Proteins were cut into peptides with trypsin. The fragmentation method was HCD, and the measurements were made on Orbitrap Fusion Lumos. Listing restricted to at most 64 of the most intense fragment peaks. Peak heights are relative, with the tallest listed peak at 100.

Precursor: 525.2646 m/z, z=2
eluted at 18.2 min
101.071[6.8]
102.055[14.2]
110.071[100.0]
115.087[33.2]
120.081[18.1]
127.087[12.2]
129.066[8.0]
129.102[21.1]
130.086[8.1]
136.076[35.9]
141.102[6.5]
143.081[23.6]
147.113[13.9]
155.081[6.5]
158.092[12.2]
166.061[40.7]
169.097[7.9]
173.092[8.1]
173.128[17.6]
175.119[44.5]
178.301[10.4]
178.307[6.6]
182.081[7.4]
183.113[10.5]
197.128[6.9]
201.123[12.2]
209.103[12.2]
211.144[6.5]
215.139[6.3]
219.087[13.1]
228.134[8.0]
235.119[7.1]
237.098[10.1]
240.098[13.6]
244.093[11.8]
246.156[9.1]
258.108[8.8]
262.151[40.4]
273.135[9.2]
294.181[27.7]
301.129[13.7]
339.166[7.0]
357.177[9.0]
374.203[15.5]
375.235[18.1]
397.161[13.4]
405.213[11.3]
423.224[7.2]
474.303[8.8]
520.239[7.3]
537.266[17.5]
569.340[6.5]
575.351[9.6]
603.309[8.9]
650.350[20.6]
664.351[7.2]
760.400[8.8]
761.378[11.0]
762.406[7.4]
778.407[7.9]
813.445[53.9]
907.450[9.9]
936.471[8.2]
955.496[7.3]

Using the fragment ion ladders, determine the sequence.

The precursor m/z of 525.2646 at charge 2+ translates to a neutral mass of 1048.515 Da.

y ladder from the C-terminus, baseline water + proton = 19.018:
y1 147.113: +128.095 = K
y2 294.181: +147.068 = F
y3 423.224: +129.043 = E
y4 537.266: +114.042 = N
y5 650.350: +113.084 = L/I
y6 778.407: +128.057 = Q
y7 907.450: +129.043 = E
Delta mass, final y ion to intact peptide (MH+): 142.07 = a gap consistent with A + A

So far the sequence reads {142.07}EQLNEFK, with masses in place of the unread parts. Each L may be isoleucine.

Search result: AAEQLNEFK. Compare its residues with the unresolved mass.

142.07 Da is AA, whose residues add up to 142.074.
The whole peptide comes to 1048.519 Da, against 1048.515 measured.

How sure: firm, 99%
Explained peaks:
mz,ion
147.113,y1
294.181,y2
423.224,y3
537.266,y4
650.350,y5
778.407,y6
907.450,y7
143.081,b2
129.102,y1-H2O
130.086,y1-NH3
405.213,y3-H2O
520.239,y4-NH3
760.400,y6-H2O
761.378,y6-NH3
115.087,a2
339.166,int LNE-H2O
357.177,int LNE
101.071,immonium Q
102.055,immonium E
120.081,immonium F